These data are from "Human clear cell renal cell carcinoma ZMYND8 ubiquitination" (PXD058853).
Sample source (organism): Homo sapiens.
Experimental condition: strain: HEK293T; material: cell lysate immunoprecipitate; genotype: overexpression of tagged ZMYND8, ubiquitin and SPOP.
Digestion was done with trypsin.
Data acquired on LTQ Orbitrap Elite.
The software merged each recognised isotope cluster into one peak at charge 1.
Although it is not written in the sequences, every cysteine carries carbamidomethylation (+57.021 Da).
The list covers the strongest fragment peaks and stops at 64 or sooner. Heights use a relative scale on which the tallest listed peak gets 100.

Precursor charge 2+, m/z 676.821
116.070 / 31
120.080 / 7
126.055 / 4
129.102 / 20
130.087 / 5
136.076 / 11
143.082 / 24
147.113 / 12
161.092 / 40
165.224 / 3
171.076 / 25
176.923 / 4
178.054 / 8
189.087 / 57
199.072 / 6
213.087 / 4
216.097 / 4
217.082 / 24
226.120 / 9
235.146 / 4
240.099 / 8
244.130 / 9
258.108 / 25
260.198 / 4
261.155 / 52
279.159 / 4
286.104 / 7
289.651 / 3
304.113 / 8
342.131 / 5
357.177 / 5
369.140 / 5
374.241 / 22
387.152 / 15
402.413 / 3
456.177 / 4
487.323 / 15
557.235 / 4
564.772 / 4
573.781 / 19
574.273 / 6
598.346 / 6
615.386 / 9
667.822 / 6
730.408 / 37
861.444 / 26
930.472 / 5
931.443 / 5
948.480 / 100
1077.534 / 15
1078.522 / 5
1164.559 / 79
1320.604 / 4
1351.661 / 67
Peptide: STSESMDQLLNK
Posterior probability: 0.99
Chemical formula: C54H93N15O23S
Calculated mass: 1351.6289 Da
Matched intensity: 74%
Cleavages seen: 10 of 11
Source protein: Ataxin-2 (ATXN2, Q99700)
Measured neutral mass: 1351.627 Da
Assigned peaks:
  147.113 y(1)
  261.155 y(2)
  374.241 y(3)
  487.323 y(4)
  615.386 y(5)
  730.408 y(6)
  861.444 y(7)
  948.480 y(8)
  1077.534 y(9)
  1164.559 y(10)
  189.087 b(2)
  129.102 y(1)-H2O
  130.087 y(1)-NH3
  244.130 y(2)-NH3
  598.346 y(5)-NH3
  930.472 y(8)-H2O
  931.443 y(8)-NH3
  573.781 y(10)-H2O²⁺
  574.273 y(10)-NH3²⁺
  171.076 b(2)-H2O
  258.108 b(3)-H2O
  387.152 b(4)-H2O
  161.092 a(2)
  667.822 prec-H2O²⁺
  199.072 int(SE-H2O)
  217.082 int(SE)
  286.104 int(SES-H2O)
  304.113 int(SES)
  357.177 int(DQL)